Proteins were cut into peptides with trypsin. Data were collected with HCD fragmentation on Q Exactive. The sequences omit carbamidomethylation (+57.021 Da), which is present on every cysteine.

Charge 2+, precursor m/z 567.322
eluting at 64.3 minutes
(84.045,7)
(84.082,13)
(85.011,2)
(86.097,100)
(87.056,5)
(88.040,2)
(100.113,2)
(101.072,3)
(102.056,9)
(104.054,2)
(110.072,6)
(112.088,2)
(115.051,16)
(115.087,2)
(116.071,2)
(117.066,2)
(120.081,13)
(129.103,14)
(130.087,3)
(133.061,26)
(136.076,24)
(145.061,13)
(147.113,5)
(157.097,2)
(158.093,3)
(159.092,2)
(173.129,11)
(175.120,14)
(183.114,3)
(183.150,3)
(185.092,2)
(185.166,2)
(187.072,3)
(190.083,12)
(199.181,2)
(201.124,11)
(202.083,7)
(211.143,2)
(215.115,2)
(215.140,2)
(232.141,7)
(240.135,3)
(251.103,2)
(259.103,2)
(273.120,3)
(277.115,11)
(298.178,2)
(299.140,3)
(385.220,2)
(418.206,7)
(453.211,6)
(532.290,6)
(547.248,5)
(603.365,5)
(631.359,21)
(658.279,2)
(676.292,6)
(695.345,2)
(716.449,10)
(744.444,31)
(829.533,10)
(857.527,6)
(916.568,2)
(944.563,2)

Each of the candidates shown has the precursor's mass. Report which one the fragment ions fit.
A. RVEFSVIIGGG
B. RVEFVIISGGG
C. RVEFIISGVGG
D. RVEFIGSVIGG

It's B: RVEFVIISGGG. Ion types: b and y; matched: 5 for A, 9 for B, 3 for C and 3 for D.

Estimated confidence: 99%
Labelled peaks: 86.097 (Imm-L/I); 744.444 (b6); 133.061 (y2); 631.359 (b5); 115.051 (y2-H2O); 120.081 (Imm-F); 145.061 (internal-SG); 190.083 (y3); 173.129 (internal-IS-CO); 277.115 (y4); 201.124 (internal-IS); 716.449 (a6); 829.533 (a7); 102.056 (Imm-E); 84.045 (Imm-E-H2O); 202.083 (internal-SGG); 857.527 (b7); 532.290 (b4); 603.365 (a5); 183.114 (internal-IS-H2O); 916.568 (a8); 117.066 (internal-SG-CO); 385.220 (b3); 944.563 (b8); 112.088 (Imm-R-NH3); 259.103 (y4-H2O)
Probable second peptide in the scan: SPIYYAAGSIEEGEGR (3+), giving 175.120 (y1); 185.092 (b2); 232.141 (y2); 298.178 (b3); 418.206 (y4); 547.248 (y5); 676.292 (y6); 695.345 (b6)